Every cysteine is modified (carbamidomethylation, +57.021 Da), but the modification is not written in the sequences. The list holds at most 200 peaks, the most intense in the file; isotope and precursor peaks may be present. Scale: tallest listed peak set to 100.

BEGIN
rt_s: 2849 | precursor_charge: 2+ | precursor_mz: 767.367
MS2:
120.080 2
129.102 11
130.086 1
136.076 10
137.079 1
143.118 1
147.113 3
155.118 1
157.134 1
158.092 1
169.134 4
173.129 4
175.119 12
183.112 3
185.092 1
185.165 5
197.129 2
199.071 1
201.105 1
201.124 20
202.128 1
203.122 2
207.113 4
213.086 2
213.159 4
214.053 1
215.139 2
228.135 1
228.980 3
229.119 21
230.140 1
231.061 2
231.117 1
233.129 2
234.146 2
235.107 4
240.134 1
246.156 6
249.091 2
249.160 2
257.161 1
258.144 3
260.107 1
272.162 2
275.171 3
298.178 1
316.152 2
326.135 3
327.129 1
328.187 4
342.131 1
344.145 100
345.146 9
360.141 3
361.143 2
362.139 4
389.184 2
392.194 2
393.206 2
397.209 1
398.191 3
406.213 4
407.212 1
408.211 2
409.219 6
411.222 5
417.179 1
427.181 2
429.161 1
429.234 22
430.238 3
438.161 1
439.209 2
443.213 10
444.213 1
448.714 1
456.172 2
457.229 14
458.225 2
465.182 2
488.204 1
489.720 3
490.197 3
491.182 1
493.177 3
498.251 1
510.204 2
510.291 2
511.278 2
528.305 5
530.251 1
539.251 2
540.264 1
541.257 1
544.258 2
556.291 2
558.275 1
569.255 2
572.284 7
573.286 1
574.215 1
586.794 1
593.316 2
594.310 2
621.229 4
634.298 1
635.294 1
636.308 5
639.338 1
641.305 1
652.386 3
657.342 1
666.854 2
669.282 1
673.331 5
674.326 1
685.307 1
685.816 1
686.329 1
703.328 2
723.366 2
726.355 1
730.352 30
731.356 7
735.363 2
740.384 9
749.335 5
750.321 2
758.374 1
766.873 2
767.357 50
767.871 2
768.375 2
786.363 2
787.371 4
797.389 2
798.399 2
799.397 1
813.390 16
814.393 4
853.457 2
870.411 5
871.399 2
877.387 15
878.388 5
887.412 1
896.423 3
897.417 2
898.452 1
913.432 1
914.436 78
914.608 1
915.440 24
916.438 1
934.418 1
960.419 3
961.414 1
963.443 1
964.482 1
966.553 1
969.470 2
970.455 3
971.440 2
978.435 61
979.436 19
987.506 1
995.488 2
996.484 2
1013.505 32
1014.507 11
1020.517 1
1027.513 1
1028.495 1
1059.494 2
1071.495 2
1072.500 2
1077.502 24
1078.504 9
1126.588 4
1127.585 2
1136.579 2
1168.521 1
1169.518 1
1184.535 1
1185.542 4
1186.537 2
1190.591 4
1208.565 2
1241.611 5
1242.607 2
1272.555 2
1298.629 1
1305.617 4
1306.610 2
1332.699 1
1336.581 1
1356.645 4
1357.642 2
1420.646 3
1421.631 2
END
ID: LDDLVTM(+15.99)GTYYAR
Conf.: very high
Bonds covered: 12 of 12; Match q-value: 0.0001; Neutral mass: 1532.719 Da
Peak annotations: b3 at 344.15, y8-CH4SO at 914.44, y8 at 978.44, y9-CH4SO at 1013.51, y6 at 730.35, y9 at 1077.50, y8-CH4SO isotope at 915.44, a4 at 429.23, b2 at 229.12, a2 at 201.12, y8 isotope at 979.44, y7-CH4SO at 813.39, y7 at 877.39, b4 at 457.23, y1 at 175.12, y9-CH4SO isotope at 1014.51, imm Y at 136.08, internal DDLV at 443.21, y9 isotope at 1078.50, b7-CH4SO at 740.38, b3 isotope at 345.15, y6 isotope at 731.36, y4 at 572.28, y3 at 409.22, y2 at 246.16, y11-CH4SO at 1241.61, y5 at 673.33, y7 isotope at 878.39, internal LV-CO at 185.17, internal LV at 213.16, y10-CH4SO at 1126.59, internal DLV at 328.19, internal YA at 235.11, internal YA-CO at 207.11, y7-CH4SO isotope at 814.39, y11 at 1305.62, y12-CH4SO at 1356.65, y10 at 1190.59, y8-H2O at 960.42, y12 at 1420.65, b3-H2O at 326.14, y8(2+) at 489.72, a4 isotope at 430.24, y11-CH4SO isotope at 1242.61, a3 at 316.15, b7-H2O at 786.36, y9(2+) at 539.25, y11 isotope at 1306.61, y10-CH4SO isotope at 1127.59, internal TM(+15.99) at 249.09, internal DD at 231.06, precursor-CH4SO(2+) at 735.36, y9-H2O at 1059.49, y3-NH3 at 392.19, y12-CH4SO isotope at 1357.64, b9-CH4SO at 898.45, y4 isotope at 573.29, y8-H2O isotope at 961.41, b6 at 657.34, y10-H2O(2+) at 586.79, b6-H2O at 639.34, imm Y isotope at 137.08, internal DDLV isotope at 444.21, y9-H2O(2+) at 530.25, a2 isotope at 202.13, y8-CH4SO 2nd isotope at 916.44, y1-NH3 at 158.09

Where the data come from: Experimental condition: organism: Metallosphaera javensis; material: whole cells; treatment: none (host monoculture). Digest: trypsin. How were the spectra acquired? On Orbitrap Exploris 480, using HCD.